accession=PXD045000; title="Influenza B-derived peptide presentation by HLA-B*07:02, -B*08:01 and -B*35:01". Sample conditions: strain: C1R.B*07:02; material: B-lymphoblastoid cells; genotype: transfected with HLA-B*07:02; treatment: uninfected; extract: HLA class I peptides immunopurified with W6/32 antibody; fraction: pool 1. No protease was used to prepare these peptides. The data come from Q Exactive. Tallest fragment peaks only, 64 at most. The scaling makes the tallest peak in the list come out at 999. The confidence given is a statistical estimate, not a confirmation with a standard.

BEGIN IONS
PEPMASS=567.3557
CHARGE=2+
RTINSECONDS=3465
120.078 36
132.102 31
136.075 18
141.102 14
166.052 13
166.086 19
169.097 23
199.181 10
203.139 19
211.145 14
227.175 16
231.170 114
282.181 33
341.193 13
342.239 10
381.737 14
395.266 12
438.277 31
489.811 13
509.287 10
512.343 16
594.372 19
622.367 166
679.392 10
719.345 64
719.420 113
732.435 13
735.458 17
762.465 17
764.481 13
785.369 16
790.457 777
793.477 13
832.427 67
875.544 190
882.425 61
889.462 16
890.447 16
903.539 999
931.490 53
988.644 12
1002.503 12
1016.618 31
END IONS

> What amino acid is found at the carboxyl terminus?
The residue is valine (V).

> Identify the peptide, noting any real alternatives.
SPRPALPALLV (confidence 99%)

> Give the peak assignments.
internal PA-CO 141.102
internal PA 169.097
internal LL-CO 199.181
internal LP 211.145
internal LL 227.175
y2 231.170
internal PAL 282.181
b3 341.193
internal LPAL 395.266
b5 509.287
y5 512.343
a6 594.372
b6 622.367
b7 719.420
a8 762.465
b8 790.457
a9 875.544
b9 903.539
b10 1016.618

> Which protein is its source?
Intercellular adhesion molecule 1 (ICAM1, P05362), residues 5 to 15.